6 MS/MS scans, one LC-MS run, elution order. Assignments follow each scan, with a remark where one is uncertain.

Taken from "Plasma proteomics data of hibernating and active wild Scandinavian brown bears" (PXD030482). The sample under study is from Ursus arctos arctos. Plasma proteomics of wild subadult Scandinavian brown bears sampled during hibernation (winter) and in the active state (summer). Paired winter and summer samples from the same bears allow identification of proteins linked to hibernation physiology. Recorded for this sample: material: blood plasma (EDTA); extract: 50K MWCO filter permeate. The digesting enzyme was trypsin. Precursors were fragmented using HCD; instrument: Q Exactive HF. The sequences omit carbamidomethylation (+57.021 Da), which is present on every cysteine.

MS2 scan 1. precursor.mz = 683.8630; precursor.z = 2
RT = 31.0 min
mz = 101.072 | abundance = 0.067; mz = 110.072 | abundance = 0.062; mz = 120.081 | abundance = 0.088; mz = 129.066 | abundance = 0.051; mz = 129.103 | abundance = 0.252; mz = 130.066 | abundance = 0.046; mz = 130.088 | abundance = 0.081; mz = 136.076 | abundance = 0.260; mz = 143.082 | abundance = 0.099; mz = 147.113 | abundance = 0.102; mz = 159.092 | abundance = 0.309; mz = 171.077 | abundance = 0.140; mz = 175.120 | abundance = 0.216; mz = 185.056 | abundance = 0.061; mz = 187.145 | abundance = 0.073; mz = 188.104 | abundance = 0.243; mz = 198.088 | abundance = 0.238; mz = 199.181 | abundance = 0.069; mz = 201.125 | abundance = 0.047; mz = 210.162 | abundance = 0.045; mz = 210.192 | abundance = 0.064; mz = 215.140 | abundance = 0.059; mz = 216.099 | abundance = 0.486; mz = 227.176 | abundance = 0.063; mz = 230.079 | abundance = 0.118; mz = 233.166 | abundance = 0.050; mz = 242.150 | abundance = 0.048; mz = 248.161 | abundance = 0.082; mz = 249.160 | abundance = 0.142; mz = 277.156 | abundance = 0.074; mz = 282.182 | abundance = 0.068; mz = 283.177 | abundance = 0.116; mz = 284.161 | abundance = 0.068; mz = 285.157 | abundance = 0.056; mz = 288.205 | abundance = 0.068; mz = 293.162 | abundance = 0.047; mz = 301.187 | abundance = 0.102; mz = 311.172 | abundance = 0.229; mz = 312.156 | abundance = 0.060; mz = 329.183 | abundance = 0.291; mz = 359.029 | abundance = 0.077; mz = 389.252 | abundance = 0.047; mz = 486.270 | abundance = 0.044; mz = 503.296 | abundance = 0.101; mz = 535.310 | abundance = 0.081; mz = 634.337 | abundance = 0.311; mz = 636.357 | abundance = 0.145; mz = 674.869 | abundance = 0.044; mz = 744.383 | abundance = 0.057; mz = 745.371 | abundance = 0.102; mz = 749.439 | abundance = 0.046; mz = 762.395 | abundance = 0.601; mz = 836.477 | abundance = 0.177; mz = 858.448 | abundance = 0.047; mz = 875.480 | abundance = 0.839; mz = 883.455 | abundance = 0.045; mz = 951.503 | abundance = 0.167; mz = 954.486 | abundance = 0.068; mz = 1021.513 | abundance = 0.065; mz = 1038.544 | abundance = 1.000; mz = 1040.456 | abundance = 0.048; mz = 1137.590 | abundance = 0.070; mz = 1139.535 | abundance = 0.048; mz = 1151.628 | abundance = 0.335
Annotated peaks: 175.120 -> y1; 762.395 -> y6; 875.480 -> y7; 1038.544 -> y8; 1151.628 -> y9; 216.099 -> b3; 329.183 -> b4; 744.383 -> y6-H2O; 745.371 -> y6-NH3; 858.448 -> y7-NH3; 1021.513 -> y8-NH3; 198.088 -> b3-H2O; 311.172 -> b4-H2O; 188.104 -> a3; 301.187 -> a4; 249.160 -> internal-LY-CO; 277.156 -> internal-LY; 136.076 -> immonium Y; 159.092 -> immonium W
Leading candidate: GTGLYLEWKSGR
Estimated confidence: 0.35
Other candidates: GTGLYELWKSGR (0.30)
The peaks leave doubt about the order of one residue pair.
Precursor neutral mass: 1365.711 Da

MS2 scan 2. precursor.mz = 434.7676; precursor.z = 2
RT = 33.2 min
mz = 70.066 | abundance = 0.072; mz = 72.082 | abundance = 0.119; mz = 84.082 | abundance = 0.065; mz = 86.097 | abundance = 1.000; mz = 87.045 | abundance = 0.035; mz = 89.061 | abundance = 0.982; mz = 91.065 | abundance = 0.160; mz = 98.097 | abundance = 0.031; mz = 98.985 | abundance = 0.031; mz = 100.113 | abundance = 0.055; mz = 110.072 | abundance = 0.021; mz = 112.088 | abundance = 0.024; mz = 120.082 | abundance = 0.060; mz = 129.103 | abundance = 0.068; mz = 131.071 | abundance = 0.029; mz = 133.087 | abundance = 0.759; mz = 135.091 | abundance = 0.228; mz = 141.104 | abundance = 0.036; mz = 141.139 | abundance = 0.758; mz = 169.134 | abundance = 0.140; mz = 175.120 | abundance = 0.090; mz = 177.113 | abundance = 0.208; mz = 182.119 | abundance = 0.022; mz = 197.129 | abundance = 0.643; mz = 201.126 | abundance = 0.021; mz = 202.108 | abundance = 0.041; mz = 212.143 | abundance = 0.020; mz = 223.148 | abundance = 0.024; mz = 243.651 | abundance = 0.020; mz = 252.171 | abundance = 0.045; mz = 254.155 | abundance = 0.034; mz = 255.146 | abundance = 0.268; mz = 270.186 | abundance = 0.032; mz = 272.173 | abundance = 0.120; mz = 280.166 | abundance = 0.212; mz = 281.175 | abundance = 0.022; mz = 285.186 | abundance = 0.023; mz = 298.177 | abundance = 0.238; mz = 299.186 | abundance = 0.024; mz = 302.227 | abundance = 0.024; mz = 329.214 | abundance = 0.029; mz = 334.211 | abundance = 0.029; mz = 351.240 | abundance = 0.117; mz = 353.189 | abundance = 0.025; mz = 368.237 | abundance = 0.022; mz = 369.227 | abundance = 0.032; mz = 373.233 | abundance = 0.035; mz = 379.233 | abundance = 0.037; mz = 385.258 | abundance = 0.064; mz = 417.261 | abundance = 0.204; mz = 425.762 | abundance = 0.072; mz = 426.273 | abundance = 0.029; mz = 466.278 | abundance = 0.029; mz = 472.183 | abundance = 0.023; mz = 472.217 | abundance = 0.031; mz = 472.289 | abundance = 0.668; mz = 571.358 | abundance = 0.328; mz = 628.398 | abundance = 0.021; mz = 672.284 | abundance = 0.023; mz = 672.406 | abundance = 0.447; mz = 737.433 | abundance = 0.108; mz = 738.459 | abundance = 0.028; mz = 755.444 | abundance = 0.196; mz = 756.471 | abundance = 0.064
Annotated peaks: 175.120 -> y1; 272.173 -> y2; 472.289 -> y4; 571.358 -> y5; 755.444 -> y7; 201.126 -> b2; 298.177 -> b3; 255.146 -> y2-NH3; 737.433 -> y7-H2O; 280.166 -> b3-H2O; 379.233 -> b4-H2O; 425.762 -> precursor-H2O²⁺; 70.066 -> immonium P; 72.082 -> immonium V; 86.097 -> immonium L/I; 112.088 -> immonium R-NH3
Leading candidate: LSPVISPR
Estimated confidence: 0.80
Precursor neutral mass: 867.521 Da

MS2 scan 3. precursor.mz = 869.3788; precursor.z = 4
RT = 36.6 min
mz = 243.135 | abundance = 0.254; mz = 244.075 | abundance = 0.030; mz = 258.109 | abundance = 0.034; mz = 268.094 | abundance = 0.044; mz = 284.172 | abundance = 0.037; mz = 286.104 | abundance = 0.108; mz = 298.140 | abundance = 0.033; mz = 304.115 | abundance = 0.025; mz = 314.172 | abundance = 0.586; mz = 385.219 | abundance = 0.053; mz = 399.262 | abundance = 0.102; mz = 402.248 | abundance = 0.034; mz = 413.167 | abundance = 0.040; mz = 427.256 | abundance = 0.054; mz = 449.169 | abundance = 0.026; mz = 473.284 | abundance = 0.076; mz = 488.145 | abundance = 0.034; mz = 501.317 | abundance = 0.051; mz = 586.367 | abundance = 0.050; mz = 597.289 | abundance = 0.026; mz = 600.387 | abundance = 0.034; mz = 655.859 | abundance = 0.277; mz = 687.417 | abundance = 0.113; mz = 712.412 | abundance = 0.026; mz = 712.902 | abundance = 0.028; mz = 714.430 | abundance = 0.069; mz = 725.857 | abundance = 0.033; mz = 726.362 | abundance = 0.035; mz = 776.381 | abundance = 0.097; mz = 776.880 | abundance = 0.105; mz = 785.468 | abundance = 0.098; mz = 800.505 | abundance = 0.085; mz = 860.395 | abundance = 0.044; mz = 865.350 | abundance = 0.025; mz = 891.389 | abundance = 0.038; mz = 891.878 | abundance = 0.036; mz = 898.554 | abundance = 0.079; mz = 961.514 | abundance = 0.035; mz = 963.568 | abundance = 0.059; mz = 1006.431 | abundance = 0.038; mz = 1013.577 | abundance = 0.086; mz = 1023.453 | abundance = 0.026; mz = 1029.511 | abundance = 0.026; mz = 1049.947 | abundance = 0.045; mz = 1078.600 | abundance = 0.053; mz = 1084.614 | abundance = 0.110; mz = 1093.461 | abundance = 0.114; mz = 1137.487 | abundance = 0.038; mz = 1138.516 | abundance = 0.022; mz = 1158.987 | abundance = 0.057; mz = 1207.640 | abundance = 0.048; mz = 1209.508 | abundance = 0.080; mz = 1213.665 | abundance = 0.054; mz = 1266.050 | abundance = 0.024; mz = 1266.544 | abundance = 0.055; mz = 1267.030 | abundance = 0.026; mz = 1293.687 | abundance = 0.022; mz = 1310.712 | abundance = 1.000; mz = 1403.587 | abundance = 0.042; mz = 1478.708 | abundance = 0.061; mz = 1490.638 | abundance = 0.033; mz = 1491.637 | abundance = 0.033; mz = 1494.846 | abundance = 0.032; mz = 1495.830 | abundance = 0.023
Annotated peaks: none
Leading candidate: unassigned
Precursor neutral mass: 3473.486 Da
Part of the spectrum fits: DSTYSLSSTLTMSSTEYQSHENYSCEVTHK (4+, m/z 868.88): 284.172 -> y2; 304.115 -> b3; 385.219 -> y3; 860.395 -> y7; 1023.453 -> y8; 1266.544 -> y10; 1490.638 -> y12

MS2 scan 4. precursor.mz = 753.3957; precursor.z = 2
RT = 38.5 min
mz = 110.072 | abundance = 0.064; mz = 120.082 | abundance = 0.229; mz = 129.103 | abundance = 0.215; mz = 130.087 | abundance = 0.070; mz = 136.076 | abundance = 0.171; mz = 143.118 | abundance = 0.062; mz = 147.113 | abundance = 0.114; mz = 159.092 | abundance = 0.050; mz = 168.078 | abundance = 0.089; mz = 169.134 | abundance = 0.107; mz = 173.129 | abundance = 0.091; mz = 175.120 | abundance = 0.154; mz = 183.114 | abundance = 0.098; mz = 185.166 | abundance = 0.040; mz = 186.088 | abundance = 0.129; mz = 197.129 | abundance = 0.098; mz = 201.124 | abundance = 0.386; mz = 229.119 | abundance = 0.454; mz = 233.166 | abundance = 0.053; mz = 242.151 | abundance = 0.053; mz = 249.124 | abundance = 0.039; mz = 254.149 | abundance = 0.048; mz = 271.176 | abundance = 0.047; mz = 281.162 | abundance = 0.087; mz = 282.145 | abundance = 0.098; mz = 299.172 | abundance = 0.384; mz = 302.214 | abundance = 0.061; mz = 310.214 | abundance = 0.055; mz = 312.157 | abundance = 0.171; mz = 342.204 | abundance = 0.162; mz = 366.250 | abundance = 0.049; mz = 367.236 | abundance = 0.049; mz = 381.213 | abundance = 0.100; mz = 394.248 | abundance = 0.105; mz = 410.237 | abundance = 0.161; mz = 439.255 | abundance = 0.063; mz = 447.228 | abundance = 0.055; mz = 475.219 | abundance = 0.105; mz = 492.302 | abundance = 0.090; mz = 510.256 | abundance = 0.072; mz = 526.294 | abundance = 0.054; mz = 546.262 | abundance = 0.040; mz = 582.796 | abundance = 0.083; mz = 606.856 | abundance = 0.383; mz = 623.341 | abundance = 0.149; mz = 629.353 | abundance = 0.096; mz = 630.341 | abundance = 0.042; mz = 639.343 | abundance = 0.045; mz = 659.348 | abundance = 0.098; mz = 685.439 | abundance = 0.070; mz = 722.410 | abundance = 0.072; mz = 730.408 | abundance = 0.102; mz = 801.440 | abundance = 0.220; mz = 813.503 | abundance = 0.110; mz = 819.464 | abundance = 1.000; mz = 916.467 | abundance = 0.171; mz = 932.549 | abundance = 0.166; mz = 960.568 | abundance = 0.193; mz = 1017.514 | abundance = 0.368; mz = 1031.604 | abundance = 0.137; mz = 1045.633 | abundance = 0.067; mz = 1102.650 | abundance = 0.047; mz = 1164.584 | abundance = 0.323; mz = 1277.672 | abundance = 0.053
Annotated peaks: 175.120 -> y1; 629.353 -> y5; 730.408 -> y6; 801.440 -> y7; 916.467 -> y8; 1017.514 -> y9; 1164.584 -> y10; 582.796 -> y10²⁺; 1277.672 -> y11; 639.343 -> y11²⁺; 229.119 -> b2; 342.204 -> b3; 271.176 -> y2-NH3; 201.124 -> a2; 110.072 -> immonium H; 120.082 -> immonium F
Leading candidate: DLLFTDATHGFLR
Estimated confidence: 0.99
Modifications: none; Chemical formula: C69H104N18O20; Explained intensity: 34%; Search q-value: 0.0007; Precursor neutral mass: 1504.777 Da; Order not shown by the fragments: D1-L2, H9-L12

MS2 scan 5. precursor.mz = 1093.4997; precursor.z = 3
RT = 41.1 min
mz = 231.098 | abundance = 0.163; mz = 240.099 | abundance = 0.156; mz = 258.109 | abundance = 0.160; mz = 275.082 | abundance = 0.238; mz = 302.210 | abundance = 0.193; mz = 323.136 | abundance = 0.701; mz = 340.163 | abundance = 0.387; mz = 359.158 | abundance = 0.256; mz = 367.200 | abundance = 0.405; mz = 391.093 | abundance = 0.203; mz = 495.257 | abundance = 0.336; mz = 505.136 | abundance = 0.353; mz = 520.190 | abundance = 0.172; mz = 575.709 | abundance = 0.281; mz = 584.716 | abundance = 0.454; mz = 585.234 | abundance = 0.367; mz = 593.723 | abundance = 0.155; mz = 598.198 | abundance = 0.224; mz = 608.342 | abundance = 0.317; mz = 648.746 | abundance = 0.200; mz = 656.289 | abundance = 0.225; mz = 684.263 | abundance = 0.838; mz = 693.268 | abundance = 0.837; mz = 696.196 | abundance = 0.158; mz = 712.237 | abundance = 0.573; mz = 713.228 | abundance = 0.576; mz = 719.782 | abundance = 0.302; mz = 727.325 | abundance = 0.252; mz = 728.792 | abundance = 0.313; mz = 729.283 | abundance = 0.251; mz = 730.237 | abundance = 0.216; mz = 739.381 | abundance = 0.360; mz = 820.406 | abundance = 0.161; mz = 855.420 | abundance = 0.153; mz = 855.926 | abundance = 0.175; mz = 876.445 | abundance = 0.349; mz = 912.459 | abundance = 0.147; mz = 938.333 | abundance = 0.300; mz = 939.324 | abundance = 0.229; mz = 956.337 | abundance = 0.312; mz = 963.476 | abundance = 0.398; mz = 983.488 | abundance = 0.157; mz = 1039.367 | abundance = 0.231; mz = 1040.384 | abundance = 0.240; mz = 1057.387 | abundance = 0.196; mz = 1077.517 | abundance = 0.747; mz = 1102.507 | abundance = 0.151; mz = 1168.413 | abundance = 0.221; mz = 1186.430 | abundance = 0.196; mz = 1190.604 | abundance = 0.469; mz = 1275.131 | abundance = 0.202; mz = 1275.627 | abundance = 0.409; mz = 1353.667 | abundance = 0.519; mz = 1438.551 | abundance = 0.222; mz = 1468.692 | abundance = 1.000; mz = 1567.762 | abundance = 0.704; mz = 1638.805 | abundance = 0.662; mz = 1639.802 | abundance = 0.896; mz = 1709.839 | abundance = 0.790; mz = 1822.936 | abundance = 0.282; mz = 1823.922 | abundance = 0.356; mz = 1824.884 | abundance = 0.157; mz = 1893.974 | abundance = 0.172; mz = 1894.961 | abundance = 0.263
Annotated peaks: 367.200 -> y3; 495.257 -> y4; 608.342 -> y5; 739.381 -> y6; 876.445 -> y7; 963.476 -> y8; 1077.517 -> y9; 1190.604 -> y10; 1353.667 -> y11; 1468.692 -> y12; 1567.762 -> y13; 1638.805 -> y14; 1709.839 -> y15; 855.420 -> y15²⁺; 1822.936 -> y16; 1893.974 -> y17; 1275.131 -> y23²⁺; 340.163 -> b3; 956.337 -> b8; 1057.387 -> b9; 1186.430 -> b10; 323.136 -> b3-NH3; 598.198 -> b5-NH3; 712.237 -> b6-H2O; 713.228 -> b6-NH3; 938.333 -> b8-H2O; 939.324 -> b8-NH3; 1039.367 -> b9-H2O; 1168.413 -> b10-H2O; 1438.551 -> b13-H2O; 231.098 -> internal-ET; 240.099 -> internal-EQ-H2O; 258.109 -> internal-EQ; 275.082 -> internal-NC; 359.158 -> internal-TEQ; 391.093 -> internal-CDD; 505.136 -> internal-NCDD; 656.289 -> internal-PETEQA; 855.926 -> y15²⁺ M+1; 1275.627 -> y23²⁺ M+1; 1639.802 -> y14 M+1
Leading candidate: QPNCDDPETEQAALAAVDYINSHMLQGYK
Estimated confidence: 0.99
Modifications: only the fixed ones; Chemical formula: C139H212N38O50S2; Explained intensity: 70%; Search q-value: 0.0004; Precursor neutral mass: 3277.477 Da; Order not shown by the fragments: Q1-N3, C4-D6, P7-E8, Q11-A12, G27-K29

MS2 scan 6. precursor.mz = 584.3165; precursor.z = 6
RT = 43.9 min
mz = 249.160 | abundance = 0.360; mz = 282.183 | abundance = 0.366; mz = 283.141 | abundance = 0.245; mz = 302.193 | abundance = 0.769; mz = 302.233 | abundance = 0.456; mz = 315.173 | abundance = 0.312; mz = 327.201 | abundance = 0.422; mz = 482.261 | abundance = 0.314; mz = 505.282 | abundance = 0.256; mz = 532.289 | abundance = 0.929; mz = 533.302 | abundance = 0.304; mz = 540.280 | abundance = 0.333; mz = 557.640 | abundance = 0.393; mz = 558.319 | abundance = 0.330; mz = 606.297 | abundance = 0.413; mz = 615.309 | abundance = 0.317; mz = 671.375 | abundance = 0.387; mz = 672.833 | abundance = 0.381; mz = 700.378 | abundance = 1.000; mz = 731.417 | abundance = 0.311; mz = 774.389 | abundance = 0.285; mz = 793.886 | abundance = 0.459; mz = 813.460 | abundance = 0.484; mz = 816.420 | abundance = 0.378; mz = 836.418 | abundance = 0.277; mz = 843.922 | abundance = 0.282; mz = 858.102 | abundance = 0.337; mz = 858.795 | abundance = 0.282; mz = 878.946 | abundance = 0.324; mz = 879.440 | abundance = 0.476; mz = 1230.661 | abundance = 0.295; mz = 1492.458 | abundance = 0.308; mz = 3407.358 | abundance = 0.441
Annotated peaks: none
Leading candidate: unknown
Precursor neutral mass: 3499.855 Da